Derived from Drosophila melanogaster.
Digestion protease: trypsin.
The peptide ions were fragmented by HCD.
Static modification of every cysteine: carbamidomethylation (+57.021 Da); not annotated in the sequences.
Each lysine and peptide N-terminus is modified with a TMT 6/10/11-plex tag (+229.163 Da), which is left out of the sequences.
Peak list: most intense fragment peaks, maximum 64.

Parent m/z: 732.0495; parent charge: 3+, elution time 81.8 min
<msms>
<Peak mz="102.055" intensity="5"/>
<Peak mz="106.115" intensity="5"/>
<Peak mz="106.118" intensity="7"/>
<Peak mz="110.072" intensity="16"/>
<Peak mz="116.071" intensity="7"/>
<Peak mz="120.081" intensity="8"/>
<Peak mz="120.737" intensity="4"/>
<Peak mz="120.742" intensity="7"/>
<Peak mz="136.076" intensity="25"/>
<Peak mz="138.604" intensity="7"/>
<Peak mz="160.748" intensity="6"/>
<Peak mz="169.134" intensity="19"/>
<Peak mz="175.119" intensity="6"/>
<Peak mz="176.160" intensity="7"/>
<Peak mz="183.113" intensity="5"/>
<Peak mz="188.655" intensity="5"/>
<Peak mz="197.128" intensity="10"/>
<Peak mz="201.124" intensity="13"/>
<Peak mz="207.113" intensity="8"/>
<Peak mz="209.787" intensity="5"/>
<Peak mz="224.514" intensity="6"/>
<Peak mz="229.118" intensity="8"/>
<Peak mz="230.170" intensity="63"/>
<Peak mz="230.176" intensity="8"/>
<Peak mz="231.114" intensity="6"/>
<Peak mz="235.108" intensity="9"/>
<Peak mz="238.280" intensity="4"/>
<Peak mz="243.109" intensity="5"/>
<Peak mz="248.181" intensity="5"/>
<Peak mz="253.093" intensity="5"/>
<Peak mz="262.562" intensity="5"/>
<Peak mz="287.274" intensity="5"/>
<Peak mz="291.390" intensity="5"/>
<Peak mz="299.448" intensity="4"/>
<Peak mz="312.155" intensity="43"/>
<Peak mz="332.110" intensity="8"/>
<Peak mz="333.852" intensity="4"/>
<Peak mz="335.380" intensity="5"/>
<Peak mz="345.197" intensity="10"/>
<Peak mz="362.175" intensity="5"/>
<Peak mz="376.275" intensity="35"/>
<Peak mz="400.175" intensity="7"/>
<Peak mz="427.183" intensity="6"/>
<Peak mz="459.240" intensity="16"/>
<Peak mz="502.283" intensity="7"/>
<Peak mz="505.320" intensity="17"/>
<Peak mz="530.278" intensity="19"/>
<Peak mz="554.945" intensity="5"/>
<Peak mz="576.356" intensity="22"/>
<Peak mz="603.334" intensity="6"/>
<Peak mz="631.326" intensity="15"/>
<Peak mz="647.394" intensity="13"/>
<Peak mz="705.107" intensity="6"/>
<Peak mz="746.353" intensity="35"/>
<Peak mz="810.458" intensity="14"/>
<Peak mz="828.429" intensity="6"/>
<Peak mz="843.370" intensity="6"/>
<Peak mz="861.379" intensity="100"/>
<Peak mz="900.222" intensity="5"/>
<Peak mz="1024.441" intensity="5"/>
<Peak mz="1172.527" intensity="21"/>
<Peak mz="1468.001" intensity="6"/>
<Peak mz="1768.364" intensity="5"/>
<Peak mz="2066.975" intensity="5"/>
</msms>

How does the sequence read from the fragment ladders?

The precursor's neutral mass is 2193.127 Da, given m/z 732.0495 and charge 3+.

y ions in order from the C-terminus, measured from water plus a proton (19.018):
y1 376.275: +357.257 = K(+229.16)
y2 505.320: +129.045 = E
y3 576.356: +71.036 = A
y4 647.394: +71.038 = A
y5 810.458: +163.064 = Y
Spacing between the final y ion and MH+: 1383.68 = unidentified residues

In the b series, reading runs from the N-terminus and begins at a proton (1.007):
b1 345.197: +344.190 = D with the terminal +229.16
b2 459.240: +114.043 = N
b3 530.278: +71.038 = A
b4 631.326: +101.048 = T
b5 746.353: +115.027 = D
b6 861.379: +115.026 = D
b 1172.527: +311.148 = unidentified residues

Across the two ladders, b 1172.527 to the complement of y 810.458: 212.16 = a gap that fits L/I + V (order open)

Combined: DNATDD<311.148><212.16>YAAEK. These steps give only the mass of each gap.

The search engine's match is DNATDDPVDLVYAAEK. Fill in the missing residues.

PVD weighs 311.148, for the gap of 311.148.
LV weighs 212.152, for the gap of 212.16.
The whole peptide comes to 2193.121 Da, against 2193.127 measured.

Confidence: 0.99
What each peak is:
102.06,immonium E
136.08,immonium Y
169.13,internal-PV-CO
197.13,internal-PV
201.12,internal-DL-CO
207.11,internal-YA-CO
229.12,internal-DL
230.17,intact tag
235.11,internal-YA
312.16,internal-DPV
332.11,internal-TDD
345.20,b1
376.28,y1
427.18,internal-DDPV
459.24,b2
502.28,a3
505.32,y2
530.28,b3
576.36,y3
603.33,a4
631.33,b4
647.39,y4
746.35,b5
810.46,y5
843.37,b6-H2O
861.38,b6
1172.53,b9